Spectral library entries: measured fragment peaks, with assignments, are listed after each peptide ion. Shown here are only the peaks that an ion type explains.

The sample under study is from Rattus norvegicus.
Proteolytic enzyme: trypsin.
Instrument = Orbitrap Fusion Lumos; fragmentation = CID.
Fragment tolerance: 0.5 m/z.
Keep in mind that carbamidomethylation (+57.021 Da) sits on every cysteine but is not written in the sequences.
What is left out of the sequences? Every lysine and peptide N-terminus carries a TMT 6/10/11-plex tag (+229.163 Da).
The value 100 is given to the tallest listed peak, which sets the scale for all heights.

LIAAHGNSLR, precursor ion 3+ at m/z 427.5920
175.12 10 y(1)
342.17 53 y(6)^2
368.27 41 b(5)^2
375.31 8 y(3)
377.66 10 y(7)^2
396.82 25 b(6)^2
421.41 82 p-18^3
453.79 11 b(7)^2
488.41 12 b(8)-18^2
489.26 20 y(4)
527.30 25 b(3)
546.23 100 y(5)
547.15 20 y(5)+i
554.00 14 b(9)^2
598.36 89 b(4)
599.35 14 b(4)+i
683.27 9 y(6)
Probability: 99%

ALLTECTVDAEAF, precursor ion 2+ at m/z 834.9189
366.11 2 y(3)
527.39 6 b(3)
552.15 4 y(5)
628.33 3 b(4)
752.42 100 y(7)
757.43 7 b(5)
825.83 9 p-18^2
912.37 3 y(8)
917.47 4 b(6)
1018.49 5 b(7)
1117.57 30 b(8)
1142.45 3 y(10)
1232.70 9 b(9)
1303.68 7 b(10)
1432.69 4 b(11)
Probability: 99%

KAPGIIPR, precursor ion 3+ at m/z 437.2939
175.12 10 y(1)
255.11 20 y(2)-17
272.22 6 y(2)
294.28 48 b(1)^2
326.87 7 y(6)^2
329.65 44 b(2)^2
406.81 21 b(4)^2
431.41 29 p-18^3
463.42 82 b(5)^2
519.98 100 b(6)^2
555.27 9 y(5)
652.37 40 y(6)
653.35 12 y(6)+i
723.38 13 y(7)
Probability: 99%

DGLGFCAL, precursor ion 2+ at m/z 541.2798
203.13 17 y(2)
363.12 46 y(3)
497.18 10 b(3)-18
510.20 5 y(4)
515.25 16 b(3)
532.23 100 p-18^2
567.17 15 y(5)
572.15 6 b(4)
719.39 68 b(5)
720.43 4 b(5)+i
879.40 63 b(6)
880.29 3 b(6)+i
950.49 38 b(7)
Probability: 99%